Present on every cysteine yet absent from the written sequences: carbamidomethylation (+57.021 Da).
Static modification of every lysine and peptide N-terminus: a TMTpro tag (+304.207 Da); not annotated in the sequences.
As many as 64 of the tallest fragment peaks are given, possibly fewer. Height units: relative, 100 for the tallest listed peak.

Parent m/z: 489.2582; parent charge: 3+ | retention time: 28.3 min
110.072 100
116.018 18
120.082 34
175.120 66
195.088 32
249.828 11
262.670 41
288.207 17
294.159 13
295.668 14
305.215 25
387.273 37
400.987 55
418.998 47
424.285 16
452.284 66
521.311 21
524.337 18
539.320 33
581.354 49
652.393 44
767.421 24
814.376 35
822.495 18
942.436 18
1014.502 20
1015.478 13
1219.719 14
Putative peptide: FSCDAGHVLR [confident, 99%]
Molecular formula: C57[13C]7H101N17[15N]2O18S | Calculated monoisotopic mass: 1464.7468 Da | Precursor error: +4.1 ppm | Matched intensity: 77% | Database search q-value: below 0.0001 | Taxon: Mus musculus | Precursor neutral mass: 1464.753 Da | Order not fixed by the main ion series: none
Assignments:
H immonium: 110.072
b1: 452.284
y1: 175.120
y5: 581.354
y6: 652.393
y4^2: 262.670
y3: 387.273
b4: 814.376
F immonium: 120.082
b2: 539.320
int GH: 195.088
cleaved tag: 305.215
y7: 767.421
b2-18: 521.311
b6: 942.436
y4: 524.337
y2: 288.207
a1: 424.285
int GHV: 294.159

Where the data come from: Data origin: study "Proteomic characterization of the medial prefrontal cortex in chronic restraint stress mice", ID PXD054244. Organism(s): Mus musculus. Sample conditions: material: medial prefrontal cortex. The proteins had been digested by trypsin. Instrument of acquisition: Orbitrap Fusion Lumos.